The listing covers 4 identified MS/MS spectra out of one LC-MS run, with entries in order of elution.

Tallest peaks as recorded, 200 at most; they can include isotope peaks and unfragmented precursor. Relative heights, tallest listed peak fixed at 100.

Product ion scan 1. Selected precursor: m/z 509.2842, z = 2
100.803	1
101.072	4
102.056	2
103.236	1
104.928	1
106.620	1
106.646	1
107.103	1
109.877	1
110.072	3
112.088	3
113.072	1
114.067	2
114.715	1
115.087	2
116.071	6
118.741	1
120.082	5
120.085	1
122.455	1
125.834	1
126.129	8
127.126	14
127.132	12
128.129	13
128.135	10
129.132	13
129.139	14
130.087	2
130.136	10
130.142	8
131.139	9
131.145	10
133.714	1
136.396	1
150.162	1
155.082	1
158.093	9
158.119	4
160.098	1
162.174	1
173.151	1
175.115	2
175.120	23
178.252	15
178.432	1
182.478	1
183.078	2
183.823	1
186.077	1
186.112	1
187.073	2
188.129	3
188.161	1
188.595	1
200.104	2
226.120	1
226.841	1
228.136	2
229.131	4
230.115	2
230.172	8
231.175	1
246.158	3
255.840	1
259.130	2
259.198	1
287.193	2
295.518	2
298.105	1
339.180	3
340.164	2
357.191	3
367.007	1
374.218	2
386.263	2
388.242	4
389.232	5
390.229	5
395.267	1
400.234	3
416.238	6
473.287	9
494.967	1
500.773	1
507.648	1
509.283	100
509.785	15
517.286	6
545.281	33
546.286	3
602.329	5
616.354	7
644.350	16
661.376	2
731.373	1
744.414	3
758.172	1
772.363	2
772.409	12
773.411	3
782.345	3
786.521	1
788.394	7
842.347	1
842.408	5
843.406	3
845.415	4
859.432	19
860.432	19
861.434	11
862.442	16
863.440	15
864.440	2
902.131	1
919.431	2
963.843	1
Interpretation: (tmt)-GEEVQAR
Confidence: firm
Alternatives: none
Mods: a TMT 6/10/11-plex tag on the N-terminus
Mass error: +8.3 ppm
Residues whose order the peaks leave open: none
Fragment matches: 101.07 Imm-Q, 102.06 Imm-E, 112.09 Imm-R-NH3, 126.13 tag reporter, 127.13 tag reporter, 127.13 tag reporter, 128.13 tag reporter, 128.14 tag reporter, 129.13 tag reporter, 129.14 tag reporter, 130.14 tag reporter, 130.14 tag reporter, 131.14 tag reporter, 131.15 tag reporter, 158.09 y1-NH3, 175.12 y1, 200.10 int QA, 228.14 int VQ, 229.13 y2-NH3, 230.17 cleaved tag, 231.18 cleaved tag isotope, 246.16 y2, 259.20 a1, 287.19 b1, 357.19 y3-NH3, 374.22 y3, 388.24 a2, 416.24 b2, 473.29 y4, 500.77 precursor-NH3 2+, 509.28 precursor 2+, 509.79 precursor 2+ isotope, 517.29 a3, 545.28 b3, 546.29 b3 isotope, 602.33 y5, 616.35 a4, 644.35 b4, 731.37 y6, 744.41 a5, 772.41 b5, 773.41 b5 isotope

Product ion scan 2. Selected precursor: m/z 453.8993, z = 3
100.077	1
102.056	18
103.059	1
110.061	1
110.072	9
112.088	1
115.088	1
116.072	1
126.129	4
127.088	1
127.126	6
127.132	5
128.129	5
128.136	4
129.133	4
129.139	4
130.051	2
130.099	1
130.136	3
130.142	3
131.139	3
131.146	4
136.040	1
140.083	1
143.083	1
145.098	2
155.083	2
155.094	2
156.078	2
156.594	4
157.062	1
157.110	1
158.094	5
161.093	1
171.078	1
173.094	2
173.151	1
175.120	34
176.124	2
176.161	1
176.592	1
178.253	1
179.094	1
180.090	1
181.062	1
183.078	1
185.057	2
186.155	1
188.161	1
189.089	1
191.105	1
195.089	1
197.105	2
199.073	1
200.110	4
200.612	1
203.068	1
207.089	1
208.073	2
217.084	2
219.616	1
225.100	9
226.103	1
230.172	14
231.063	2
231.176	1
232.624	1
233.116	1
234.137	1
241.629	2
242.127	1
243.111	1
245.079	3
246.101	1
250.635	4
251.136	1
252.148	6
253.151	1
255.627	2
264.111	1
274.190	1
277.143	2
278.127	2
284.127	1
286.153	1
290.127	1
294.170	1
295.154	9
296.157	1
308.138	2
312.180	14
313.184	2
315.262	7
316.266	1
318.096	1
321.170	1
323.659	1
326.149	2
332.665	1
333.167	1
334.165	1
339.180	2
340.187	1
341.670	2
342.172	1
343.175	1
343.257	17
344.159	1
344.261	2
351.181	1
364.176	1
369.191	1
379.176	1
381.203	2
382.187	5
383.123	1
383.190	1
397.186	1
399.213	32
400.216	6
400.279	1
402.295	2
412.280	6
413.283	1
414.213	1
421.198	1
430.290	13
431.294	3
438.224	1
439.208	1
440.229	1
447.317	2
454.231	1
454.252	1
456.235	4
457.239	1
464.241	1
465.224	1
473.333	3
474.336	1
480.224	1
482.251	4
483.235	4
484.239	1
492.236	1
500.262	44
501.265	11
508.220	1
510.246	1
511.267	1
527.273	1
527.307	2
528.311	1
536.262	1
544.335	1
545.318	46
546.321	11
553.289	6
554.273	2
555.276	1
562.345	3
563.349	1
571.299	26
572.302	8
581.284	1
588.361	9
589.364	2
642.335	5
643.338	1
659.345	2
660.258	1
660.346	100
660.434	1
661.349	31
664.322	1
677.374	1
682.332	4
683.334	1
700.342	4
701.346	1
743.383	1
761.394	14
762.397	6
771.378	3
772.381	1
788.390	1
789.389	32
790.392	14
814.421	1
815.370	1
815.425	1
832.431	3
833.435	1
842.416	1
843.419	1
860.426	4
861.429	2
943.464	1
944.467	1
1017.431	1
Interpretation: (tmt)-LSDDEATSHR
Confidence: firm
Alternatives: none
Mods: a TMT 6/10/11-plex tag on the N-terminus
Mass error: +9.7 ppm
Residues whose order the peaks leave open: none
Fragment matches: 102.06 Imm-E, 103.06 Imm-E isotope, 110.07 Imm-H, 112.09 Imm-R-NH3, 126.13 tag reporter, 127.13 tag reporter, 127.13 tag reporter, 128.13 tag reporter, 128.14 tag reporter, 129.13 tag reporter, 129.14 tag reporter, 130.14 tag reporter, 130.14 tag reporter, 131.14 tag reporter, 131.15 tag reporter, 145.10 int AT-CO, 155.08 int AT-H2O, 156.59 y2 2+, 157.11 y1-H2O, 158.09 y1-NH3, 161.09 int TS-CO, 171.08 int TS-H2O, 173.09 int AT, 175.12 y1, 176.12 y1 isotope, 185.06 int SD-H2O, 189.09 int TS, 191.11 y3-H2O 2+, 197.11 int SH-CO, 200.11 y3 2+, 200.61 y3 2+ isotope, 203.07 int SD, 207.09 int SH-H2O, 217.08 int DE-CO, 225.10 int SH, 226.10 int SH isotope, 230.17 cleaved tag, 231.06 int DD, 231.18 cleaved tag isotope, 241.63 y4-H2O 2+, 245.08 int DE, 250.64 y4 2+, 251.14 y4 2+ isotope, 286.15 y5 2+, 294.17 y2-H2O, 295.15 y2-NH3, 296.16 y2-NH3 isotope, 308.14 int TSH-H2O, 312.18 y2, 313.18 y2 isotope, 315.26 a1, 316.27 a1 isotope, 318.10 int SDD, 326.15 int TSH, 341.67 y6-H2O 2+, 342.17 y6-H2O 2+ isotope, 343.26 b1, 344.26 b1 isotope, 381.20 y3-H2O, 382.19 y3-NH3, 383.19 y3-NH3 isotope, 397.19 int ATSH, 399.21 y3, 400.22 y3 isotope, 402.30 a2, 412.28 b2-H2O, 413.28 b2-H2O isotope, 430.29 b2, 431.29 b2 isotope, 482.25 y4-H2O, 483.24 y4-NH3, 484.24 y4-NH3 isotope, 500.26 y4, 501.27 y4 isotope, 527.31 b3-H2O, 528.31 b3-H2O isotope, 545.32 b3, 546.32 b3 isotope, 553.29 y5-H2O, 554.27 y5-NH3, 555.28 y5-NH3 isotope, 571.30 y5, 572.30 y5 isotope, 642.34 b4-H2O, 643.34 b4-H2O isotope, 660.35 b4, 661.35 b4 isotope, 682.33 y6-H2O, 683.33 y6-H2O isotope, 700.34 y6, 701.35 y6 isotope, 761.39 a5, 762.40 a5 isotope, 771.38 b5-H2O, 772.38 b5-H2O isotope, 789.39 b5, 790.39 b5 isotope, 815.37 y7, 832.43 a6, 833.44 a6 isotope, 842.42 b6-H2O, 843.42 b6-H2O isotope, 860.43 b6, 861.43 b6 isotope, 943.46 b7-H2O, 944.47 b7-H2O isotope, 1017.43 y9

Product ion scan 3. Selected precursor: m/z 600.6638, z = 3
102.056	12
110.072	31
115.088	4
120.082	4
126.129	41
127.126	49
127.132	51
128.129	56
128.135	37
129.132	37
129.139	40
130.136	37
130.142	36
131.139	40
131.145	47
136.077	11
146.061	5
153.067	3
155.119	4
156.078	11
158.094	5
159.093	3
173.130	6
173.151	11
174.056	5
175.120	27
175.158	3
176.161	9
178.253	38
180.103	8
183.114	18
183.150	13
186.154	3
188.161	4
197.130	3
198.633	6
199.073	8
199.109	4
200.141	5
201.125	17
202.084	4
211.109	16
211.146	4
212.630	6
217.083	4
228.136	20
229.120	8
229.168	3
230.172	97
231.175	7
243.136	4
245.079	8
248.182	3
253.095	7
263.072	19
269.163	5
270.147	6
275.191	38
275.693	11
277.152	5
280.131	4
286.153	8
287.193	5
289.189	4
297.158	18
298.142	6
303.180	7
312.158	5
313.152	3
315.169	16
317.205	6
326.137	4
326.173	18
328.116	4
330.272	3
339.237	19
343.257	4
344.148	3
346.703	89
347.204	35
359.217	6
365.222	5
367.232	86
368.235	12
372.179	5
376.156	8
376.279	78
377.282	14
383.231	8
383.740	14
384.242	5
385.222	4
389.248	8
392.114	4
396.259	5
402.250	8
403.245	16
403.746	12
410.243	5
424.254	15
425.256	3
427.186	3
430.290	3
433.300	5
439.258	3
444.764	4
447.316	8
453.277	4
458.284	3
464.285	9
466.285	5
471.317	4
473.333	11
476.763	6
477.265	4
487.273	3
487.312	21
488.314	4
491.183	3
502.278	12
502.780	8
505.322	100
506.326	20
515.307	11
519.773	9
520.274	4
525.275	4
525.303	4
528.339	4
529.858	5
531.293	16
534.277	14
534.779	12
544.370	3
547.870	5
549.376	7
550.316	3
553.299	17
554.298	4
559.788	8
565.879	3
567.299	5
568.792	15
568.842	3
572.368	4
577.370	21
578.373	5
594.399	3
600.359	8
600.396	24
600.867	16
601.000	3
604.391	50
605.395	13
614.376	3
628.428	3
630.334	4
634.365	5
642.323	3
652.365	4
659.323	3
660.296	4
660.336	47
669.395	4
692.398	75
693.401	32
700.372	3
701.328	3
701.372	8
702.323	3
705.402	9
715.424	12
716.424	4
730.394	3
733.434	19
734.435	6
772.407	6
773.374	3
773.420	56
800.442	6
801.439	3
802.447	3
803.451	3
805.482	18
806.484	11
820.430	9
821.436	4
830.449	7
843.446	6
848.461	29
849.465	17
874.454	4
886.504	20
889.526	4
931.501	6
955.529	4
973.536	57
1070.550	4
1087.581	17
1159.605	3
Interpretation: (tmt)-HPIDLM(ox)DEVEK(tmt)
Confidence: firm
Alternatives: none
Mods: a TMT 6/10/11-plex tag on the N-terminus, oxidation on M6 and a TMT 6/10/11-plex tag on K11
Mass error: +8.6 ppm
Residues whose order the peaks leave open: none
Fragment matches: 102.06 Imm-E, 110.07 Imm-H, 126.13 tag reporter, 127.13 tag reporter, 127.13 tag reporter, 128.13 tag reporter, 128.14 tag reporter, 129.13 tag reporter, 129.14 tag reporter, 130.14 tag reporter, 130.14 tag reporter, 131.14 tag reporter, 131.15 tag reporter, 183.15 int PI-CO, 201.13 int ID-CO, 211.15 int PI, 217.08 int DE-CO, 229.12 int ID, 230.17 cleaved tag, 231.18 cleaved tag isotope, 245.08 int DE, 263.07 int M(ox)D, 289.19 b3 2+, 326.14 int DEV-H2O, 326.17 int PID, 339.24 a1, 344.15 int DEV, 346.70 b4 2+, 347.20 b4 2+ isotope, 367.23 b1, 368.24 b1 isotope, 376.16 int DLM(ox), 376.28 y1, 377.28 y1 isotope, 392.11 int M(ox)DE, 403.25 b5 2+, 403.75 b5 2+ isotope, 439.26 int PIDL, 464.29 b2, 476.76 b6 2+, 477.27 b6 2+ isotope, 487.31 y2-H2O, 488.31 y2-H2O isotope, 491.18 int DLM(ox)D, 505.32 y2, 506.33 y2 isotope, 525.28 b7-H2O 2+, 534.28 b7 2+, 534.78 b7 2+ isotope, 549.38 a3, 577.37 b3, 578.37 b3 isotope, 604.39 y3, 605.40 y3 isotope, 660.34 y9-NH3 2+, 692.40 b4, 693.40 b4 isotope, 701.33 int PIDLM(ox)D, 715.42 y4-H2O, 716.42 y4-H2O isotope, 733.43 y4, 734.44 y4 isotope, 805.48 b5, 806.48 b5 isotope, 830.45 y5-H2O, 848.46 y5, 849.47 y5 isotope, 931.50 y6-CH4SO, 1159.61 y8-CH4SO

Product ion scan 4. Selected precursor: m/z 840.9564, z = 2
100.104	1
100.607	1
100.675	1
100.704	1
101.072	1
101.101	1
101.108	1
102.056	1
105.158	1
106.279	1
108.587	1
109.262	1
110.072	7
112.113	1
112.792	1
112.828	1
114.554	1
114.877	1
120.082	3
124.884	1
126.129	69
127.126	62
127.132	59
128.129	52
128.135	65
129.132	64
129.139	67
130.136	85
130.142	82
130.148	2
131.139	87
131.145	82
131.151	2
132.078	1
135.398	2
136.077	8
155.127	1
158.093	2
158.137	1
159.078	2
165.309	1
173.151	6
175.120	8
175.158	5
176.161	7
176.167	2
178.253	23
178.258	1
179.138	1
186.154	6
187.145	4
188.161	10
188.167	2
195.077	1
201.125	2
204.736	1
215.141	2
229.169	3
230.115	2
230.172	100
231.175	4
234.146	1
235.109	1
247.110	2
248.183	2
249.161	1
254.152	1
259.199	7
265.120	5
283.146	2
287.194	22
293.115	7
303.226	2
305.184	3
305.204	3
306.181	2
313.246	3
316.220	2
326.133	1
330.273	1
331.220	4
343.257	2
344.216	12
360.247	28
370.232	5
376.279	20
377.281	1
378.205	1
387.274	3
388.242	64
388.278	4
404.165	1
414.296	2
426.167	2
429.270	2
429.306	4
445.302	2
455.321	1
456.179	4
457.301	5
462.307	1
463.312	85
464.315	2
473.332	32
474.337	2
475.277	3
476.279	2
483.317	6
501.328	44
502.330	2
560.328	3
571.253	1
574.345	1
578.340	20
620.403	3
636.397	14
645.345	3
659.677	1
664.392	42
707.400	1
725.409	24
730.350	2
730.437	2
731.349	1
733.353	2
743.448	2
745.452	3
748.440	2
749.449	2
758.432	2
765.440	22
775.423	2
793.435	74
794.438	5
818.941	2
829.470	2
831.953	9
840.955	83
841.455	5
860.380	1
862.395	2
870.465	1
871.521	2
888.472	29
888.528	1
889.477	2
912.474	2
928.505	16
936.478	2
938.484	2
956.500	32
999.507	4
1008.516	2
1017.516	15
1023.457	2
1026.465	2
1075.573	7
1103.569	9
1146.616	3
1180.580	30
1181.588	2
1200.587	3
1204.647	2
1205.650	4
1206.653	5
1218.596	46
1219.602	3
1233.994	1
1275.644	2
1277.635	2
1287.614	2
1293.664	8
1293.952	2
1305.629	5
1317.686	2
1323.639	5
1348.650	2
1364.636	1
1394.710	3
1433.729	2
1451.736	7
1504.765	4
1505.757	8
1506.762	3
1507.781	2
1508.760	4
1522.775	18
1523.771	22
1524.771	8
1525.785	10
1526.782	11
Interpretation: (tmt)-GTIYEYFDSK(tmt)
Confidence: firm
Alternatives: none
Mods: a TMT 6/10/11-plex tag on the N-terminus and a TMT 6/10/11-plex tag on K10
Mass error: +10.1 ppm
Residues whose order the peaks leave open: none
Fragment matches: 102.06 Imm-E, 120.08 Imm-F, 126.13 tag reporter, 127.13 tag reporter, 127.13 tag reporter, 128.13 tag reporter, 128.14 tag reporter, 129.13 tag reporter, 129.14 tag reporter, 130.14 tag reporter, 130.14 tag reporter, 130.15 tag reporter, 131.14 tag reporter, 131.15 tag reporter, 131.15 tag reporter, 136.08 Imm-Y, 187.15 int TI-CO, 215.14 int TI, 230.17 cleaved tag, 231.18 cleaved tag isotope, 259.20 a1, 265.12 int YE-CO, 287.19 b1, 293.12 int YE, 360.25 a2, 370.23 b2-H2O, 376.28 y1, 377.28 y1 isotope, 378.21 int TIY, 388.24 b2, 426.17 int YFD, 445.30 y2-H2O, 456.18 int YEY, 463.31 y2, 464.32 y2 isotope, 473.33 a3, 474.34 a3 isotope, 483.32 b3-H2O, 501.33 b3, 502.33 b3 isotope, 560.33 y3-H2O, 578.34 y3, 636.40 a4, 664.39 b4, 707.40 y4-H2O, 725.41 y4, 765.44 a5, 775.42 b5-H2O, 793.44 b5, 794.44 b5 isotope, 831.95 precursor-H2O 2+, 840.96 precursor 2+, 841.46 precursor 2+ isotope, 870.47 y5-H2O, 888.47 y5, 889.48 y5 isotope, 928.51 a6, 938.48 b6-H2O, 956.50 b6, 999.51 y6-H2O, 1017.52 y6, 1075.57 a7, 1103.57 b7, 1180.58 y7, 1181.59 y7 isotope, 1200.59 b8-H2O, 1218.60 b8, 1219.60 b8 isotope, 1275.64 y8-H2O, 1277.64 a9, 1287.61 b9-H2O, 1293.66 y8, 1305.63 b9, 1394.71 y9

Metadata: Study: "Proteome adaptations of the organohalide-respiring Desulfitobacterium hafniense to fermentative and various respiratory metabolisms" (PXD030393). Sample origin: Desulfitobacterium hafniense DCB-2. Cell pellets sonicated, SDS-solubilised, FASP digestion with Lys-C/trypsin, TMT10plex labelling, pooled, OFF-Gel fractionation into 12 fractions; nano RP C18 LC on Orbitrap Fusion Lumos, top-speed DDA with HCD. Experimental condition: strain: DCB-2; material: cells; extract: OFF-Gel peptide fraction; fraction: 02. Digestion enzyme: trypsin. Fragmentation: HCD; instrument: Orbitrap Fusion Lumos.